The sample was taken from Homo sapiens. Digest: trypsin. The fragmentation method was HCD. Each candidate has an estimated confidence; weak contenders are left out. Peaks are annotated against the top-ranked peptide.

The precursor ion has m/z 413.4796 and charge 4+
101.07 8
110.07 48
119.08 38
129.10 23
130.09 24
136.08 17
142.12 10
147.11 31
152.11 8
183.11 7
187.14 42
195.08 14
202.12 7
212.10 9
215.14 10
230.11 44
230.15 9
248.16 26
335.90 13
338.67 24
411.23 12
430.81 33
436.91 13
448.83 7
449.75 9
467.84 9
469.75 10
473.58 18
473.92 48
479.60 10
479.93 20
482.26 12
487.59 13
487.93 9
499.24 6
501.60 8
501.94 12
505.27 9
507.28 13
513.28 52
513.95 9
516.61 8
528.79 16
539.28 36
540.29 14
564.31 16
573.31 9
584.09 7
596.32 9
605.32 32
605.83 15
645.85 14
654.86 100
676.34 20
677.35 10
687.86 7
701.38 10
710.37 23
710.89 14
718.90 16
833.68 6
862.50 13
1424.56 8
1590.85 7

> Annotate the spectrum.
y1 = 147.11, y2 = 248.16, y3 = 411.23, y4 = 482.26, y5 = 539.28, y6 = 676.34, y6^2+ = 338.67, y11^2+ = 654.86, y11^3+ = 436.91, y12^2+ = 718.90, y12^3+ = 479.60, y13^3+ = 513.28, b2 = 215.14, b5 = 605.32, y1-18 = 129.10, y1-17 = 130.09, y2-18 = 230.15, y10-18^2+ = 596.32, y11-18^2+ = 645.85, y12-17^2+ = 710.37, a2 = 187.14, int. TQ-28 = 202.12, int. TQ-18 = 212.10, int. TQ = 230.11, immonium Q = 101.07, immonium H = 110.07, immonium Y = 136.08

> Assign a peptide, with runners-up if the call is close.
1. LTQVYRTLHGAYTK: 99%

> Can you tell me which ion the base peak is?
The annotation at m/z 654.86 is y11^2+, which stands for the last 11 residues (VYRTLHGAYTK), charge 2+.